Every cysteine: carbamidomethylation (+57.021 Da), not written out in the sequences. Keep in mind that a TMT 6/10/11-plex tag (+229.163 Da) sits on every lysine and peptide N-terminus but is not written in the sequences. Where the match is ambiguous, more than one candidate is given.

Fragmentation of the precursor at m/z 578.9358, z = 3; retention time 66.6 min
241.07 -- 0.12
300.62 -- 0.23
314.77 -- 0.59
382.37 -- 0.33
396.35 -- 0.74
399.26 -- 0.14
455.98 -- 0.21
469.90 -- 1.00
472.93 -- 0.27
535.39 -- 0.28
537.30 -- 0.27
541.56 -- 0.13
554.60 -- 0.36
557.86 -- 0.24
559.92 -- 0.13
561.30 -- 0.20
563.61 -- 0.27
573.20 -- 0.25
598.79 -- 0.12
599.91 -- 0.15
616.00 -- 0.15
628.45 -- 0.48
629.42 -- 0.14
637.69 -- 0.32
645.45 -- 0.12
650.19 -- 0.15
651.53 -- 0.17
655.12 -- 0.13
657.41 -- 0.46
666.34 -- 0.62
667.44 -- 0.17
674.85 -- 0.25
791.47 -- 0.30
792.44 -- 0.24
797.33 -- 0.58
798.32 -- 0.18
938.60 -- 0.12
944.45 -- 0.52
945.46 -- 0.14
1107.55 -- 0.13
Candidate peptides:
1. HNFYFMEM[+15.9949]NTR	99%
Theoretical neutral mass: 1733.7857 Da | Precursor mass error: -0.1 ppm | Bonds covered: 5 of 10 | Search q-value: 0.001 | Species: Mus musculus | Precursor neutral mass: 1733.786 Da
Matched peaks: b3++ at 314.77; b4++ at 396.35; y6++ at 399.26; b5++ at 469.90; y7++ at 472.93; b6++ at 535.39; y4 at 537.30; y8++ at 554.60; precursor-H2O+++ at 573.20; b7++ at 599.91; y5 at 666.34; y5 13C at 667.44; b4 at 791.47; y6 at 797.33; y6 13C at 798.32; b5 at 938.60; y7 at 944.45; y7 13C at 945.46; y8 at 1107.55

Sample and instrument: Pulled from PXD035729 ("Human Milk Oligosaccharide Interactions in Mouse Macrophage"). Taxon: Mus musculus. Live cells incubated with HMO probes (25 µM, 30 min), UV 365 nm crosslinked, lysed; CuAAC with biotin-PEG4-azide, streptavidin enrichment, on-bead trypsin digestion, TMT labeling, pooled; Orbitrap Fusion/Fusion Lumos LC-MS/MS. Experimental condition: strain: RAW 264.7; material: macrophage cells; extract: streptavidin enrichment of probe-crosslinked proteins. Proteins were proteolysed with trypsin. Fragmentation method: CID. Fragment tolerance: 0.5 m/z.